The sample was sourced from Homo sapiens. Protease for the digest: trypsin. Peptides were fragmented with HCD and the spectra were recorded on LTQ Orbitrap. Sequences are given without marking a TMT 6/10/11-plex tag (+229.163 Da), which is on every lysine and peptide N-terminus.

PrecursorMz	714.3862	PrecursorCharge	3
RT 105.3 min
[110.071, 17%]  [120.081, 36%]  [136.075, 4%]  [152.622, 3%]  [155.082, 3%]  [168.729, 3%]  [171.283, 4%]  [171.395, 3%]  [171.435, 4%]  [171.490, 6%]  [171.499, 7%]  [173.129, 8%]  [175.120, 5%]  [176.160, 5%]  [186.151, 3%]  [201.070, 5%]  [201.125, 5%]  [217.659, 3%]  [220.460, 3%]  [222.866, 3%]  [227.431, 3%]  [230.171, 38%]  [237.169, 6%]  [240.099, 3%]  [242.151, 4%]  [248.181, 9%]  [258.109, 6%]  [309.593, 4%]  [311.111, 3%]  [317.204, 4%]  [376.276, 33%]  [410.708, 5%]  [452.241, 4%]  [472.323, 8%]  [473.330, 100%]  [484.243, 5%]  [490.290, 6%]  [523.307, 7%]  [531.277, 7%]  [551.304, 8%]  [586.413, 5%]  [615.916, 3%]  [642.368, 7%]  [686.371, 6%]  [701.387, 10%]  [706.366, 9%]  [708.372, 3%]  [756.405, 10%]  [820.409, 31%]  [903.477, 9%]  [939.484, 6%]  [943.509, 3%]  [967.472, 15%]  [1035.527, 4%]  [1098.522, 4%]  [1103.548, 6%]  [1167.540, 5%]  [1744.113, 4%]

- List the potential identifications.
  1. M(+15.99)LSENFMSLQEIPK [very high, 99%]

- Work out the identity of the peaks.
  y1 376.276 | y2 473.330 | y2^2 237.169 | y3 586.413 | b2 490.290 | b4 706.366 | b5 820.409 | b6 967.472 | b7 1098.522 | b4-CH4SO 642.368 | b5-CH4SO 756.405 | b6-CH4SO 903.477 | b8-H2O 1167.540 | a6 939.484 | internal LS-CO 173.129 | internal LS 201.125 | internal QE-H2O 240.099 | internal LQ 242.151 | internal QE 258.109 | imm F 120.081 | cleaved tag 230.171

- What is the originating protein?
  DNA-directed RNA polymerase III subunit RPC3 (POLR3C, Q9BUI4), residues 398 to 411.

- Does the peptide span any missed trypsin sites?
  Missed cleavages: none.

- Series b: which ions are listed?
  b2, b4, b5, b6 and b7.